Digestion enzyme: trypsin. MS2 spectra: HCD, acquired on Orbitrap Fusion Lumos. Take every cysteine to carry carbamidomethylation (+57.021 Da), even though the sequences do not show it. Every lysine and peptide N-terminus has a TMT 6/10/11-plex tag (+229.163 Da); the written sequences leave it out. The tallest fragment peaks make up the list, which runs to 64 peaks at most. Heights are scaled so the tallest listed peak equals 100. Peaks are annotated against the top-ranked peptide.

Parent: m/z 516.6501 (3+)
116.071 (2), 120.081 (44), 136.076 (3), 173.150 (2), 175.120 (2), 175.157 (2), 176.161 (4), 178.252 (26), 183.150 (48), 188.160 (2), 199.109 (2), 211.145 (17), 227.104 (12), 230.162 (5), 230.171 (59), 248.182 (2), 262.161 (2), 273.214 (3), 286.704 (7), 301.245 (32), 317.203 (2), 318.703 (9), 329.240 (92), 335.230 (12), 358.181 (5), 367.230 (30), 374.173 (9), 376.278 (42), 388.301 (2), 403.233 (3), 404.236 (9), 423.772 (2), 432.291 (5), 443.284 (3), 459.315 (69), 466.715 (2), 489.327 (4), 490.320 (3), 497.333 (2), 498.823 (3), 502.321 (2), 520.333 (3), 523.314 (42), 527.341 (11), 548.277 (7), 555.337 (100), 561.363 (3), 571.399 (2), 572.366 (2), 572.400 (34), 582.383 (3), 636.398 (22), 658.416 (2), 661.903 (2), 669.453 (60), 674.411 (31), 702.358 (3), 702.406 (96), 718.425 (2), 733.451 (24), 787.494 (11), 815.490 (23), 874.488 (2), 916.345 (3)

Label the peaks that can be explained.
376.278 = y1 +K, 523.314 = y2 +M[Oxidation], 262.161 = y2++, 636.398 = y3 +L, 318.703 = y3++, 733.451 = y4 +P, 367.230 = y4++, 423.772 = y5++ +L, 329.240 = b1 +V, 555.337 = b3 +PE, 702.406 = b4 +F, 815.490 = b5 +L, 459.315 = y2-CH4SO, 230.162 = y2-CH4SO++, 572.400 = y3-CH4SO, 286.704 = y3-CH4SO++, 669.453 = y4-CH4SO, 335.230 = y4-CH4SO++, 301.245 = a1, 527.341 = a3, 674.411 = a4, 787.494 = a5, 183.150 = LP-CO internal, 199.109 = PE-CO internal, 211.145 = LP internal, 227.104 = PE internal, 358.181 = PLM[Oxidation] internal, 374.173 = PEF internal, 120.081 = immonium F, 230.171 = cleaved tag

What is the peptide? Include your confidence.
VPEFLPLM[Oxidation]K (99%)

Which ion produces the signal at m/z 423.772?
The signal at m/z 423.772 is annotated y5++: the last 5 residues (LPLMK), charge 2+.

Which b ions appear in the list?
b1, b3, b4 and b5.

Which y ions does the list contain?
y1, y2, y3, y4 and y5.